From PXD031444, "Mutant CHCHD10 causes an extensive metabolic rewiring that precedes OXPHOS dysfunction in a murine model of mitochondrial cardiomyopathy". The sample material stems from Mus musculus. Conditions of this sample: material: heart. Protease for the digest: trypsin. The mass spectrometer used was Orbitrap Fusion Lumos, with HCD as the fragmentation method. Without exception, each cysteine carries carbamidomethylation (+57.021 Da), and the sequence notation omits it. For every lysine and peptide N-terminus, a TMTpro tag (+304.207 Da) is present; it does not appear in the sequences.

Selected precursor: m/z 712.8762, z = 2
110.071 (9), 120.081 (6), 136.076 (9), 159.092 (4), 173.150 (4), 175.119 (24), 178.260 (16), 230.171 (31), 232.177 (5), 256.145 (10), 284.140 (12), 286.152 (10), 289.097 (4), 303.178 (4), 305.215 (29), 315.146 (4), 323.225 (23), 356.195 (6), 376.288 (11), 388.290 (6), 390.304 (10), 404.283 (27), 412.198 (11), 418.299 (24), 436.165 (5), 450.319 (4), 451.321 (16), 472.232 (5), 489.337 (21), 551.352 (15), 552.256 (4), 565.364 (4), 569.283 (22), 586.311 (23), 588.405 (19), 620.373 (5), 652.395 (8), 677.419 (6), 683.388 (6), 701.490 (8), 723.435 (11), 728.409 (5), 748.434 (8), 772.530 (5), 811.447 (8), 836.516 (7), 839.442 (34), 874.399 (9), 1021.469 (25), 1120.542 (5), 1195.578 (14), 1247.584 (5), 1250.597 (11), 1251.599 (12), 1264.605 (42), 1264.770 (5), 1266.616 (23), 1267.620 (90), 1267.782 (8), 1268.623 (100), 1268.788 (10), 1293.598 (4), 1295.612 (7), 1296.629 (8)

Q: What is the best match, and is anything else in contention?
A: VFCQPWQR, 0.99

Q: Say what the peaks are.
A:
m/z 839.442: b4
m/z 305.215: whole tag
m/z 404.283: b1
m/z 1021.469: y7
m/z 175.119: y1
m/z 586.311: y4
m/z 569.283: y4-NH3
m/z 551.352: b2
m/z 376.288: a1
m/z 412.198: QPW internal
m/z 286.152: y2-NH3
m/z 874.399: y6
m/z 811.447: a4
m/z 683.388: a3
m/z 120.081: F immonium
m/z 472.232: y3-NH3
m/z 436.165: FCQ internal
m/z 159.092: W immonium
m/z 303.178: y2